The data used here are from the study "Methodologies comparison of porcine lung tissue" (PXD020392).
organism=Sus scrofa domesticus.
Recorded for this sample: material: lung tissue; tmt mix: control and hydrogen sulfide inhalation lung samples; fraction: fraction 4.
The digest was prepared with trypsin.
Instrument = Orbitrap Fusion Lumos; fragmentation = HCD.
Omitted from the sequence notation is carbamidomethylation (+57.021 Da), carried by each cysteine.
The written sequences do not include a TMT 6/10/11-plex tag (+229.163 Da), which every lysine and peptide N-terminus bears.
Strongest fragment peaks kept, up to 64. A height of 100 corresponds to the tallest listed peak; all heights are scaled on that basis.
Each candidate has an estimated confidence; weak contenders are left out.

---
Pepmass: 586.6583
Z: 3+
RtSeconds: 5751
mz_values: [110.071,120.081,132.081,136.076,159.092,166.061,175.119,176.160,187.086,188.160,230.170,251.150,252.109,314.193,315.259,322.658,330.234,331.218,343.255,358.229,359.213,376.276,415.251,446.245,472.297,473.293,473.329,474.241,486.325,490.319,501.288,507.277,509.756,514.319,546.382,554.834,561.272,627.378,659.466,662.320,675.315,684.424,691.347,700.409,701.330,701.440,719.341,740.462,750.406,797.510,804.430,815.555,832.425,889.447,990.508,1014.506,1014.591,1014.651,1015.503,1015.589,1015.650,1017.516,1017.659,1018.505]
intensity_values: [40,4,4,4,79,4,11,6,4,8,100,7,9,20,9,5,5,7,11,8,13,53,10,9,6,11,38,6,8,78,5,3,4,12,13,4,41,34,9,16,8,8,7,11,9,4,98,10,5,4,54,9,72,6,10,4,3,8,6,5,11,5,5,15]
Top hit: ESDTGLWLHNK
Confidence in the match: almost certain, 99%
Elemental formula: C73[13C]8H126N18[15N]2O23; Monoisotopic mass: 1756.9514 Da; Share of listed intensity explained: 72%; Bonds covered: 10 of 10; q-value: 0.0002
Fragment matches: cleaved tag = 230.170 | b5 = 719.341 | immonium W = 159.092 | y2 = 490.319 | b6 = 832.425 | a6 = 804.430 | y1 = 376.276 | b3 = 561.272 | immonium H = 110.071 | y3 = 627.378 | y3++ = 314.193 | b4 = 662.320 | b7 = 1018.505 | b1 = 359.213 | y2-NH3 = 473.293 | a7 = 990.508 | y4 = 740.462 | b5-H2O = 701.330 | int(HN) = 252.109 | b2 = 446.245 | int(LH) = 251.150 | a5 = 691.347 | a1 = 331.218